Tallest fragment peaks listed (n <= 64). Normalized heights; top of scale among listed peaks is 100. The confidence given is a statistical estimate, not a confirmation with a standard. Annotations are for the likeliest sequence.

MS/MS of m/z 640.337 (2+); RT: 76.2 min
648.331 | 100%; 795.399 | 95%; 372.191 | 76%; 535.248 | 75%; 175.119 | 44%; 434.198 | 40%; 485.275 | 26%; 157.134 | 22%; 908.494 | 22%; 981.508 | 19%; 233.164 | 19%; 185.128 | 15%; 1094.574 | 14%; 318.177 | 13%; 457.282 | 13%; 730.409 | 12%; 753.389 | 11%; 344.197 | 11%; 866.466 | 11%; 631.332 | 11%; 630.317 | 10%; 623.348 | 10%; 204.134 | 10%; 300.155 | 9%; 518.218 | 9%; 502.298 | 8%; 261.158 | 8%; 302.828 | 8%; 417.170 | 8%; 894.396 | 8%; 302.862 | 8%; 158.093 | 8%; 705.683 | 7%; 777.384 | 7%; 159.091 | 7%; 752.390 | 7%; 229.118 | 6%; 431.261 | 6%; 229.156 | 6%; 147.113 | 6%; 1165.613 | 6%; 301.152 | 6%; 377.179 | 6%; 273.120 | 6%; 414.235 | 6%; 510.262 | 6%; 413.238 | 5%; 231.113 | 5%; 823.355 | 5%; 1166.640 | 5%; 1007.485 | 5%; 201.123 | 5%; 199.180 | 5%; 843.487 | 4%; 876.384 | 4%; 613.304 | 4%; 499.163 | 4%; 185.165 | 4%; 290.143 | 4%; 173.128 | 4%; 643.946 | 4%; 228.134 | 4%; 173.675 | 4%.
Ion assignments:
158.093 y1-NH3
175.119 y1
231.113 a2
233.164 int. FL-CO
261.158 int. FL
273.120 y2-NH3
290.143 y2
344.197 a3
372.191 b3
377.179 y3
417.170 y4-NH3
434.198 y4
457.282 a4
485.275 b4
518.218 y5-NH3
535.248 y5
630.317 y6-H2O
631.332 prec-H2O++
648.331 y6
777.384 y7-H2O
795.399 y7
Match: (-17.03)-QFLLFLTGSDR (prob. 99%)
Theoretical neutral mass: 1278.6608 Da
Backbone bonds with an ion: 8 of 10
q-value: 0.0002
Protein: Probable E3 ubiquitin-protein ligase HERC4 (HERC4, Q5GLZ8)
Residues: 986-996
Taxon: Homo sapiens
Stretches of unproven order: Q1-L3
Further peaks fit a co-eluting peptide: GPGTSFEFALAIVEALNGK (3+), giving y1 147.113, y2 204.134, y3 318.177, y4 431.261, y5 502.298, y7 730.409, y8 843.487, b9 894.396, b10 1007.485

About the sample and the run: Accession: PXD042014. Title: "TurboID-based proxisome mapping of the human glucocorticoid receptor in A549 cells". The specimen is from Homo sapiens. Peptides were produced with trypsin as the protease. Acquired on Q Exactive HF with HCD.